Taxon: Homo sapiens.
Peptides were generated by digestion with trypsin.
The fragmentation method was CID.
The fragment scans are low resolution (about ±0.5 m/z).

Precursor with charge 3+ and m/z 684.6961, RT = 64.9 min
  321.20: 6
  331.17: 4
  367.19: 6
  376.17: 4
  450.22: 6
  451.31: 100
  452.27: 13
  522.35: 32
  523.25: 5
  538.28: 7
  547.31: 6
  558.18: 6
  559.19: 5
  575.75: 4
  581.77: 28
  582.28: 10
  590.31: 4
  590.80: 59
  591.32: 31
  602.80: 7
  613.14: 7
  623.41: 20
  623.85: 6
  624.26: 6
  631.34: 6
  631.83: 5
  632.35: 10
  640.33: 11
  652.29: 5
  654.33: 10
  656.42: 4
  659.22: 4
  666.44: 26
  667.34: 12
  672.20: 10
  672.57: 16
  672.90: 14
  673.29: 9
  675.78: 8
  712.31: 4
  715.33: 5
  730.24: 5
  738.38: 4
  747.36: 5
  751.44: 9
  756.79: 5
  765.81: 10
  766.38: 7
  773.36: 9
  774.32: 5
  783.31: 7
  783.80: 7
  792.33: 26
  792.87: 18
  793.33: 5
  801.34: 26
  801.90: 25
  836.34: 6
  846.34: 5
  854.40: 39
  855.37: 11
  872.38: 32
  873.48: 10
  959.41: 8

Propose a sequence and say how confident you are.
- DIQDSLTVSNEVQTAK(tmtpro) [99%]

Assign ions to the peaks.
mz,ion
451.31,y1
452.27,y1 13C
522.35,y2
523.25,y2 13C
547.31,y7^2
581.77,y8-H2O^2
590.80,y8^2
623.41,y3
640.33,y9^2
654.33,b6-H2O
672.20,b6
715.33,b13^2
751.44,y4
765.81,b14^2
773.36,b7
774.32,b7 13C
792.33,b15-H2O^2
801.34,b15^2
854.40,b8-H2O
855.37,b8-H2O 13C
872.38,b8
873.48,b8 13C
959.41,b9

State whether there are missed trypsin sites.
Missed sites: 0.